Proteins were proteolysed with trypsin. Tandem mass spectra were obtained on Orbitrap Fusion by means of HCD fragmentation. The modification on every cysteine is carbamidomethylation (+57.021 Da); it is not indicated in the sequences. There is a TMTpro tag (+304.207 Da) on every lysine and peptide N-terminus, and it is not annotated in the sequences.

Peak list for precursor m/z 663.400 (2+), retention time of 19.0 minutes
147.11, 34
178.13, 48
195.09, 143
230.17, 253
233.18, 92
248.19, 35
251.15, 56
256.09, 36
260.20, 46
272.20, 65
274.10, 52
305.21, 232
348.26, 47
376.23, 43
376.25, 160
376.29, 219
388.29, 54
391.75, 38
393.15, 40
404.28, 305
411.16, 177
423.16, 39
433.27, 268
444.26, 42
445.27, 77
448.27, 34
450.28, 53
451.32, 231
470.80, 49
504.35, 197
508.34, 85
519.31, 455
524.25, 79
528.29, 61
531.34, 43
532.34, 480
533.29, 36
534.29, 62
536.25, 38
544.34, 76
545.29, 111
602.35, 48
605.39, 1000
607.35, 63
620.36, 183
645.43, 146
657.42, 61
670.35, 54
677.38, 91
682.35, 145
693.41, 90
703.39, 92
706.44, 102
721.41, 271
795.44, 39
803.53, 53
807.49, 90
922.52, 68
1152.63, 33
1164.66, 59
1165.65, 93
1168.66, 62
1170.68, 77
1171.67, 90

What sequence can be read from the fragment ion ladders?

The 2+ precursor at m/z 663.400 corresponds to a neutral mass of 1324.785 Da.

y ions read from the C-terminal end; the starting point is water plus a proton (19.018):
y1 451.32: +432.30 = K(+304.21)
y2 508.34: +57.02 = G
y3 605.39: +97.05 = P
y4 706.44: +101.05 = T
y5 807.49: +101.05 = T
y6 922.52: +115.03 = D
From the last y ion to the intact peptide (MH+): 403.27 = V with the terminal +304.21

We read the b series from the N-terminus, starting from a proton (1.007):
b1 404.28: +403.27 = V with the terminal +304.21
b2 519.31: +115.03 = D
b3 620.36: +101.05 = T
b4 721.41: +101.05 = T
Subtracting water and the last b ion from MH+: 586.37 = an unread stretch

Answer: the peptide is VDTTPGK, with calculated mass 1324.785 Da.

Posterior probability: 0.99
Peaks accounted for:
451.32 y1
508.34 y2
605.39 y3
706.44 y4
807.49 y5
922.52 y6
404.28 b1
519.31 b2
620.36 b3
721.41 b4
602.35 b3-H2O
703.39 b4-H2O
376.29 a1
693.41 a4
305.21 intact tag